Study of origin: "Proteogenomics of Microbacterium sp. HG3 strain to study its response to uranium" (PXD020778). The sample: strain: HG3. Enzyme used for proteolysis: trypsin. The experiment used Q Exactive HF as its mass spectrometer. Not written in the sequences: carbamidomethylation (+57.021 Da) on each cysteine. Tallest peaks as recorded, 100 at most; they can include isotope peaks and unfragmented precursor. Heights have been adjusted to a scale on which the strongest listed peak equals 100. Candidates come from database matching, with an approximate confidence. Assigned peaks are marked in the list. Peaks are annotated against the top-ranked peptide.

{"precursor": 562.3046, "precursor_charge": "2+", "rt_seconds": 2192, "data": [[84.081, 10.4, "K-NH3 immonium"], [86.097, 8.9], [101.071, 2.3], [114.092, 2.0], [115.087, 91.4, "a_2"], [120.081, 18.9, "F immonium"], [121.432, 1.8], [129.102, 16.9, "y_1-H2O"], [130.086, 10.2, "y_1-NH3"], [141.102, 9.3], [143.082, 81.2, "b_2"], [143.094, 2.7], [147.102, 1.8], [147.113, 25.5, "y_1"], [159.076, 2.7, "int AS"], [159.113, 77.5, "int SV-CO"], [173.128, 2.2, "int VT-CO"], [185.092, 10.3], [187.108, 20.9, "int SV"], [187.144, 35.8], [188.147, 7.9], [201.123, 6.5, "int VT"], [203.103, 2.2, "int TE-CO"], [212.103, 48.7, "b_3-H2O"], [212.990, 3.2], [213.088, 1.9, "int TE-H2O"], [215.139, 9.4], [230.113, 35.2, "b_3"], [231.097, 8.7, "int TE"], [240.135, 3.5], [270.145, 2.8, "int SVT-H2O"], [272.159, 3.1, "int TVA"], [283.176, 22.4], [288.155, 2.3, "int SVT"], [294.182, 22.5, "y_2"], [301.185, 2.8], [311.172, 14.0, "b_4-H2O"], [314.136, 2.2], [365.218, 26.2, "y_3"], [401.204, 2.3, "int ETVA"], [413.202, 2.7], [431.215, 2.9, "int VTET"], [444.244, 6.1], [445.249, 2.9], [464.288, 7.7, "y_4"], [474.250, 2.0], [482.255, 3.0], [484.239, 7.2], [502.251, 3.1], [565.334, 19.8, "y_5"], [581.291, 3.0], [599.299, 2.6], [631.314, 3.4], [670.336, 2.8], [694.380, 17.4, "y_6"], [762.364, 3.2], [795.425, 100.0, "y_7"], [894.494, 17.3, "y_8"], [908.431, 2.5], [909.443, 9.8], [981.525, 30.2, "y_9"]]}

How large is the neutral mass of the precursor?
Mass (neutral) 1122.595 Da, computed as (m/z − 1.00728) × 2.

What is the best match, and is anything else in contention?
  AASVTETVAFK (prob. 0.99)

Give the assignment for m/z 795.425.
The ion observed at m/z 795.425 is y_7. It represents the last 7 residues (TETVAFK), charge 1+.

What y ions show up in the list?
y1, y2, y3, y4, y5, y6, y7, y8 and y9.

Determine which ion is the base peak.
The peak at m/z 795.425 comes from y_7, that is, the last 7 residues (TETVAFK), charge 1+.

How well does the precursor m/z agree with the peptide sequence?
The calculated m/z equals 562.3033; accordingly, the error equals +2.3 ppm.